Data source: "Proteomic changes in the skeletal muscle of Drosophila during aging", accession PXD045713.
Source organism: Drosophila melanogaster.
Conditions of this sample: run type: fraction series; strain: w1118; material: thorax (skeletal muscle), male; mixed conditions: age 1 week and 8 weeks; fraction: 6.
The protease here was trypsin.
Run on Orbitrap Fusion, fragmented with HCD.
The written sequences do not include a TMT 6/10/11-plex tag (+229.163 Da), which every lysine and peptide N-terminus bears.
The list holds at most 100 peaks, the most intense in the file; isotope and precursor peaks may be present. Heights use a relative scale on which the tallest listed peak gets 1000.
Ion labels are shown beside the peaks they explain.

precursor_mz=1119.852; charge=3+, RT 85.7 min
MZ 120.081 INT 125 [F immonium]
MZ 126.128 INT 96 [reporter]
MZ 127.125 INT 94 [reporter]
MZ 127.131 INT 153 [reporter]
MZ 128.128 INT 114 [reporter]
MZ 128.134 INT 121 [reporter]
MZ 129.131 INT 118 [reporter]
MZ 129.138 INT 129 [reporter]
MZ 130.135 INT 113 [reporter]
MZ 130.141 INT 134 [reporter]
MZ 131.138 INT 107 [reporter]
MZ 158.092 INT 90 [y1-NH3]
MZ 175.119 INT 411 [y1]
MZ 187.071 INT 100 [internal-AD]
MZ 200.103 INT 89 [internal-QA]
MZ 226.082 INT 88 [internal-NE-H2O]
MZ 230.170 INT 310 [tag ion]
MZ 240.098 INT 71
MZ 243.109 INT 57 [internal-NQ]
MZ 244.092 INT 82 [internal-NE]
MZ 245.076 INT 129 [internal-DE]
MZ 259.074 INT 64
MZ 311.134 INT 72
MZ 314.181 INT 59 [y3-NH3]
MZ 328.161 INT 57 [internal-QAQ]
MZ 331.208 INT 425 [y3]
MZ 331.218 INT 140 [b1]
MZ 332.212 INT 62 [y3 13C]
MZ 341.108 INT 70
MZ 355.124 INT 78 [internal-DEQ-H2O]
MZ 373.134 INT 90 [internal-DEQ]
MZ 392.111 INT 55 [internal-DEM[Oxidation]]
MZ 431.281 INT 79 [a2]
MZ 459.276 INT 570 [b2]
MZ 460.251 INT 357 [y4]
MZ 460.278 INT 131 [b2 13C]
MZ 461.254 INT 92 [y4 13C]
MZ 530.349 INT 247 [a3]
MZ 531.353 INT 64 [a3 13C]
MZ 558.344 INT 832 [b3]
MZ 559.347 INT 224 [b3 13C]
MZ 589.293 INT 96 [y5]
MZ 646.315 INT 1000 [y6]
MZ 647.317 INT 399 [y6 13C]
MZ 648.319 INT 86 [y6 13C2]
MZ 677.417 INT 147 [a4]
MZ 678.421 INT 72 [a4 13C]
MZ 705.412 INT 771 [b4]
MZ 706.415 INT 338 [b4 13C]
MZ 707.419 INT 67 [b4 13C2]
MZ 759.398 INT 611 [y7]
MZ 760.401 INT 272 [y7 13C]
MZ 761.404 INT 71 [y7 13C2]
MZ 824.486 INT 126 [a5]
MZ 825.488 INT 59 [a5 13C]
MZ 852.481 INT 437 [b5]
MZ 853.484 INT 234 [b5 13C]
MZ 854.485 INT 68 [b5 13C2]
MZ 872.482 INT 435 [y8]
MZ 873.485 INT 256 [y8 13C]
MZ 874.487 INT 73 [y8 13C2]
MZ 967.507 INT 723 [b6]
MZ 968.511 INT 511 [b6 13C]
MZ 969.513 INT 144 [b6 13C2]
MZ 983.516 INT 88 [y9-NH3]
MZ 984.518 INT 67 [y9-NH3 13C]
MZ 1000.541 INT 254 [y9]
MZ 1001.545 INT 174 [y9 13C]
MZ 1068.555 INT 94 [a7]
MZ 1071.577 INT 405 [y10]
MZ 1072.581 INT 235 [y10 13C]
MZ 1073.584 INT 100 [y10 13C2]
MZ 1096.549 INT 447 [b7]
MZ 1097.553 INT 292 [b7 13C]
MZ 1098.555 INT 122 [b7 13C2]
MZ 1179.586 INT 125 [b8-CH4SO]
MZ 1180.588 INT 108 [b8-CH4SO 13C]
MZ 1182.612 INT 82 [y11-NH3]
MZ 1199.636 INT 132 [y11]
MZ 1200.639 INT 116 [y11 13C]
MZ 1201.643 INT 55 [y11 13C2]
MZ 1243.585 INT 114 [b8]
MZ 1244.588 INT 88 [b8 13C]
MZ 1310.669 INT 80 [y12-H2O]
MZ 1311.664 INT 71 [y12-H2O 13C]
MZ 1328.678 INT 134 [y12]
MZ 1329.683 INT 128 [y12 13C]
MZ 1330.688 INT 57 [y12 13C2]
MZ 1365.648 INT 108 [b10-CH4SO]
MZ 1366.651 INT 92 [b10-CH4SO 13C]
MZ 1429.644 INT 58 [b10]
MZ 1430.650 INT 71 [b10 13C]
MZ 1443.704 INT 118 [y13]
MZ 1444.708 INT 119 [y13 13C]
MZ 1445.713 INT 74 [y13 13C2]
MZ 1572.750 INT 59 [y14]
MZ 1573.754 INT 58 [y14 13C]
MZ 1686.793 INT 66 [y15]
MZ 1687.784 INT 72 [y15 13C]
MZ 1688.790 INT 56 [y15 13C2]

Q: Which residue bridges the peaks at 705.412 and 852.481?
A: The difference is 147.069, which corresponds to phenylalanine (F), residue mass 147.068.

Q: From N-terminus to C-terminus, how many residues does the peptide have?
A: 27 residues long.

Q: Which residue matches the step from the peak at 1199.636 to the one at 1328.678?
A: Peak-to-peak difference 129.042; matches glutamate (E), residue mass 129.043.

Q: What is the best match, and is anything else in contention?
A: TQVFFDEM[Oxidation]ADNQNEDEQAQLLGEEGVR (secure, 99%)

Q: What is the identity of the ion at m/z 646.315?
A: m/z 646.315 = y6; the last 6 residues (GEEGVR), charge 1+.